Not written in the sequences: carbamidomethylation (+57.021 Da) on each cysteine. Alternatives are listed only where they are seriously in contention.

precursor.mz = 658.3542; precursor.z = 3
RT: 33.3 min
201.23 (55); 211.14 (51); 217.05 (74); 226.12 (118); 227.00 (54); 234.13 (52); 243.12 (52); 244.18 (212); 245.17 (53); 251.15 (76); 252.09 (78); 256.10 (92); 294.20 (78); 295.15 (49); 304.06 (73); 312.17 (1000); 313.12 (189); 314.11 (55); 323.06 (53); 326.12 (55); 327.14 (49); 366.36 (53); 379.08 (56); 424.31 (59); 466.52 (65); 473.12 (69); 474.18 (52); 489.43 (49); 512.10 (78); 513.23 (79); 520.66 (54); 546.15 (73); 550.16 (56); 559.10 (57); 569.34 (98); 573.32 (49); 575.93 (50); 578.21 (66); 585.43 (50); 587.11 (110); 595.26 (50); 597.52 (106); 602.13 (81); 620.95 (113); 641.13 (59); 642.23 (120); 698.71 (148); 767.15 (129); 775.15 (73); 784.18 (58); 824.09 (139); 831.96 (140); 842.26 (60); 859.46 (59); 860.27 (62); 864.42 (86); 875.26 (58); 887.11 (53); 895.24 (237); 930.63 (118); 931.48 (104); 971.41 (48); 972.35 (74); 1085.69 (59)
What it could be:
#1 IAAANHIENRVPFLDHR [0.99]
Modified residues: none; Calculated monoisotopic mass: 1972.0391 Da; Precursor error: +0.8 ppm; Intensity explained: 38%; Protein: Asparagine synthetase [glutamine-hydrolyzing] 2 (asnH, P42113); Location: 475-491; Order not shown by the fragments: E8-D15, H16-R17
Matched peaks:
- b3, 256.10
- y2-18, 294.20
- y2, 312.17
- b6, 578.21
- y16^3+, 620.95
- y10^2+, 642.23
- y11^2+, 698.71
- y12^2+, 767.15
- y13^2+, 824.09
- y14^2+, 859.46
- y15^2+, 895.24
- y16^2+, 930.63

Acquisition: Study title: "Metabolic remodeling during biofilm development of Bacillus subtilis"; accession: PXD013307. The sample originates from Bacillus subtilis subsp. subtilis NCIB 3610 = ATCC 6051 = DSM 10. Experimental condition: strain: NCIB 3610; material: pellicle biofilm cells; time: 28 h. Digest: trypsin. Precursors were fragmented using HCD. MS2 resolution: low (0.5 m/z tolerance).